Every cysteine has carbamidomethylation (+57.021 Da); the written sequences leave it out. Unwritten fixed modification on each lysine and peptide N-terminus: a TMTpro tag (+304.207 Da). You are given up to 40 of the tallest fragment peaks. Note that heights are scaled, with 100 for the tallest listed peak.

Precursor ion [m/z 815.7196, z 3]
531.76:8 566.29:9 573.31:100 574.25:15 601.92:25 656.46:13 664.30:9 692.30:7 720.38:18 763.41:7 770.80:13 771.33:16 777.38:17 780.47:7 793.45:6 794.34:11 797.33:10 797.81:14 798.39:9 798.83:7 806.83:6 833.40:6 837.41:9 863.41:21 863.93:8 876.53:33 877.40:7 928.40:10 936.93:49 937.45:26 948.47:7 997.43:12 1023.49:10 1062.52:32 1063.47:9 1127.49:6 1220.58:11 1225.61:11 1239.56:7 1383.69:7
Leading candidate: DDEIVGESAYNDLM[Oxidation]PETAR
Estimated confidence: 99%
Mods: oxidation on M14
Formula: C96[13C]7H162N24[15N]2O40S
Precursor mass error: +1.3 ppm
Share of listed intensity explained: 66%
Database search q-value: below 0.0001
Protein match: Arginine--tRNA ligase (argS, A0A291QCZ5)
Protein's organism: Streptomyces formicae
Precursor neutral mass: 2444.137 Da
Stretches of unproven order: D1-E3, G6-A9, P15-R19
Assigned peaks: 573.31: y(5) | 936.93: b(14)++ | 876.53: b(5) | 1062.52: y(9) or b(7) | 601.92: b(9)-H2O++ | 863.41: b(13)++ | 720.38: y(6) | 777.38: b(4) | 574.25: y(5) 13C | 797.81: b(12)-H2O++ | 1225.61: y(10) | 1220.58: b(9) | 928.40: b(14)-H2O++ or b(14)-NH3++ | 664.30: b(3) | 531.76: y(9)++ | 877.40: b(5) 13C | 948.47: y(8) | 833.40: y(7) | 806.83: b(12)++

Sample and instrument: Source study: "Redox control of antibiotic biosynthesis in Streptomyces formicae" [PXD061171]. Species: Streptomyces formicae. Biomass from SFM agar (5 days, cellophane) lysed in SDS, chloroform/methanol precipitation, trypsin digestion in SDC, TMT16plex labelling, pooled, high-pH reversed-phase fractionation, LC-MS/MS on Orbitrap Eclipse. Recorded for this sample: material: whole-cell biomass; medium: SFM agar; time: 5 days growth. The proteins underwent trypsin digestion. Data were collected with CID fragmentation on Orbitrap Eclipse. Fragment masses are of low resolution, good to about 0.5 m/z.